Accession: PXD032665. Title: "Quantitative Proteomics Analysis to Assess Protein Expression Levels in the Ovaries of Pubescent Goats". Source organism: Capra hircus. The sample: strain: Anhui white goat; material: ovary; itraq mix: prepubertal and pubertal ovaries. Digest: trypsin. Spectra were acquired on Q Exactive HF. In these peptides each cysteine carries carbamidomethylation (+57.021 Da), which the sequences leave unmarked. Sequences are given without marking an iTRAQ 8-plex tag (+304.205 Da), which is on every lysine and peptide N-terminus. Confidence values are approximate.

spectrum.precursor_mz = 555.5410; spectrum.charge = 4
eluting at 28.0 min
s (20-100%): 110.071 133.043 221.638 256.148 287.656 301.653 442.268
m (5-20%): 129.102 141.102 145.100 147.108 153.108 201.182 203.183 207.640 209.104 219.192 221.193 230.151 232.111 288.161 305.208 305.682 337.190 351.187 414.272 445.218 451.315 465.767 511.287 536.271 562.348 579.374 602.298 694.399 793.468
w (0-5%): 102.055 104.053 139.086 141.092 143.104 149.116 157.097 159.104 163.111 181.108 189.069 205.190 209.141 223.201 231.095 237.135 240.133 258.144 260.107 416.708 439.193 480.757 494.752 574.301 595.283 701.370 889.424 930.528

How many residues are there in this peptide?
A total of 14 residues.

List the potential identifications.
HCVMGVTEAHVDQK (near certain)

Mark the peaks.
[(451.32, "y1 +K"), (579.37, "y2 +Q"), (694.40, "y3 +D"), (793.47, "y4 +V"), (930.53, "y5 +H"), (465.77, "y5++"), (442.27, "b1 +H"), (221.64, "b1++"), (602.30, "b2 +C"), (301.65, "b2++"), (701.37, "b3 +V"), (351.19, "b3++"), (416.71, "b4++ +M"), (889.42, "b5 +G"), (445.22, "b5++"), (494.75, "b6++ +V"), (562.35, "y2-NH3"), (536.27, "b7-H2O++"), (414.27, "a1"), (574.30, "a2"), (129.10, "GV-CO internal"), (157.10, "GV internal"), (181.11, "AH-CO internal"), (189.07, "MG internal"), (209.10, "AH internal"), (231.10, "TE internal"), (232.11, "CV-CO internal"), (237.14, "HV internal"), (240.13, "GVT-H2O internal"), (258.14, "GVT internal"), (260.11, "CV internal"), (439.19, "TEAH internal"), (102.06, "imm E"), (104.05, "imm M"), (110.07, "imm H"), (133.04, "imm C(cam)")]

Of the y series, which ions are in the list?
y1, y2, y3, y4 and y5.

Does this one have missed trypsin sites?
No, none.

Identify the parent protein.
DJ-1/PfpI domain-containing protein (A0A8C2NPE5), residues 226 to 239 (other genes whose proteins hold it: 3).

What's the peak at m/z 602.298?
The ion b2 accounts for m/z 602.298: the first 2 residues (HC), charge 1+.